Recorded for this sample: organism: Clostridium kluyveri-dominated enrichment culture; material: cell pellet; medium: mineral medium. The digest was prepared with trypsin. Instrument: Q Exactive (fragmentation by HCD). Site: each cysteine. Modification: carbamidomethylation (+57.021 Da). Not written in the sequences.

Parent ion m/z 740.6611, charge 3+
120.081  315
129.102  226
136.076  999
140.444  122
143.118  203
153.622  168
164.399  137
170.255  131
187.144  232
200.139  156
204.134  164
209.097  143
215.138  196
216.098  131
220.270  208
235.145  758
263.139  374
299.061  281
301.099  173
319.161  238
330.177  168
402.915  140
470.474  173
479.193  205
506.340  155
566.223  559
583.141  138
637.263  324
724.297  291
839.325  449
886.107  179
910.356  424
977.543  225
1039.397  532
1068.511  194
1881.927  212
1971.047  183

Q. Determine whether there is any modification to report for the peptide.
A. No, nothing to report.

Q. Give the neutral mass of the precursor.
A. With 1.00728 as the proton mass, (m/z − 1.00728) × 3 = 2218.961 Da.

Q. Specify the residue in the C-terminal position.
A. Lysine, K.

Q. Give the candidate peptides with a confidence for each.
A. VYASDFTLNGIEADSASCDGK [99%]

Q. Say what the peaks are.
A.
- y2, 204.134
- y3, 319.161
- y4, 479.193
- y5, 566.223
- y6, 637.263
- y7, 724.297
- y8, 839.325
- y9, 910.356
- y10, 1039.397
- b2, 263.139
- b10, 1068.511
- y1-H2O, 129.102
- a2, 235.145
- int(TL-CO), 187.144
- int(TL), 215.138
- F immonium, 120.081
- Y immonium, 136.076

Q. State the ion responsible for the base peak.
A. That peak, m/z 136.076, is Y immonium: the immonium ion of tyrosine.